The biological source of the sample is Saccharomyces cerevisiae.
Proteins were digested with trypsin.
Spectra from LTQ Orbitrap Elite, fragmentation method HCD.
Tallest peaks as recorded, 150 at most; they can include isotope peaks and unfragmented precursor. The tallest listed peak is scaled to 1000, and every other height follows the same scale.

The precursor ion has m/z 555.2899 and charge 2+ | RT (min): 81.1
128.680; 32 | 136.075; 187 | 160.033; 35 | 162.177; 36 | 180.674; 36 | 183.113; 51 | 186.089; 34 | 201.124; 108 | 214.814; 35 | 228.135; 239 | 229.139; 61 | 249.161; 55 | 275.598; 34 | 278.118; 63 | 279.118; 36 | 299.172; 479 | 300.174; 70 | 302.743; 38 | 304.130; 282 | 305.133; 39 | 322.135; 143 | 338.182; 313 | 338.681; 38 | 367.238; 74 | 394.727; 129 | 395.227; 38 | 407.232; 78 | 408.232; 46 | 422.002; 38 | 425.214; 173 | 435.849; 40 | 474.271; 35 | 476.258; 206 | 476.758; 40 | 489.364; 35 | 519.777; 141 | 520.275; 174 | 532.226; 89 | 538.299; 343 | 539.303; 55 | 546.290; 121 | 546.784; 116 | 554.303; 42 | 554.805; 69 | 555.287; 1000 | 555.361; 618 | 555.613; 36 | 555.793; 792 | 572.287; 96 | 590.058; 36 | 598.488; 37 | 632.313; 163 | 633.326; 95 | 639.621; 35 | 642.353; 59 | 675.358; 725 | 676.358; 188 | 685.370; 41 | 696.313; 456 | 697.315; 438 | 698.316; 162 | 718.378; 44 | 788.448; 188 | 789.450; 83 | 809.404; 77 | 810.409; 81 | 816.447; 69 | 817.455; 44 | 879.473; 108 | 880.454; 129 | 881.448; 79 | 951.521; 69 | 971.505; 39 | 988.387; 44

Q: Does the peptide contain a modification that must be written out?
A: None to report.

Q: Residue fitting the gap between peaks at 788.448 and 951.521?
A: Gap of 163.073 observed, consistent with residue mass 163.063 for tyrosine (Y).

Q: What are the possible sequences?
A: ASYIHLSYR (very strong, 99%)

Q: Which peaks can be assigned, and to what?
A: 136.075 imm(Y), 183.113 internal LS-H2O, 201.124 internal LS, 304.130 b3-H2O, 305.133 b3-H2O 13C, 322.135 b3, 338.182 y2, 394.727 y6++, 395.227 y6++ 13C, 425.214 y3, 476.258 y7++, 476.758 y7++ 13C, 519.777 y8++, 520.275 y8++ 13C, 538.299 y4, 539.303 y4 13C, 546.290 p-H2O++, 546.784 p-NH3++, 572.287 b5, 675.358 y5, 676.358 y5 13C, 685.370 b6, 788.448 y6, 789.450 y6 13C, 951.521 y7

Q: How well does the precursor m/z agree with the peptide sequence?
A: m/z (calc) = 555.2905; error = -1.2 ppm.

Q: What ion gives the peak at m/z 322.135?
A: It is b3 at m/z 322.135: the first 3 residues (ASY), charge 1+.